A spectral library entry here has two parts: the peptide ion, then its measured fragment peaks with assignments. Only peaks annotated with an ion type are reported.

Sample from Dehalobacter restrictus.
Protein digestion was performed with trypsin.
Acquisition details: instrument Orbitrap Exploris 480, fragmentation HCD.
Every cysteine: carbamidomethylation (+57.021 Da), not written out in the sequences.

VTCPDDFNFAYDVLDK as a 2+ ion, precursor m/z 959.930
(129.102 67) [y1-H2O+];
(130.086 57) [y1-NH3+];
(133.043 999) [immonium C(cam)];
(147.113 154) [y1+];
(173.128 109) [a2+];
(183.113 158) [b2-H2O+];
(201.123 91) [b2+];
(213.087 59) [int. PD];
(262.086 89) [int. TC];
(262.140 282) [y2+];
(328.114 178) [int. PDD];
(343.143 572) [b3-H2O+];
(361.154 57) [b3+];
(373.118 83) [int. CPD];
(375.224 259) [y3+];
(474.292 208) [y4+];
(475.182 82) [int. PDDF];
(488.144 125) [int. CPDD];
(589.229 96) [int. PDDFN];
(589.318 219) [y5+];
(736.294 102) [int. PDDFNF];
(752.382 268) [y6+];
(779.856 206) [y13++];
(823.419 327) [y7+];
(859.871 135) [y14++];
(970.491 224) [y8+];
(1084.531 251) [y9+];
(1231.599 161) [y10+];
(1346.626 124) [y11+];
(1461.654 102) [y12+];
(1558.706 464) [y13+]
Conf.: 99%

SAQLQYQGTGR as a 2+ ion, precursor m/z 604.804
(131.081 399) [a2+];
(136.076 191) [immonium Y];
(159.076 321) [b2+];
(175.119 232) [y1+];
(287.135 507) [b3+];
(390.210 383) [y4+];
(516.764 233) [y9-H2O++];
(518.268 318) [y5+];
(681.330 980) [y6+];
(792.365 210) [y7-NH3+];
(809.389 999) [y7+];
(922.474 823) [y8+]
Conf.: 99%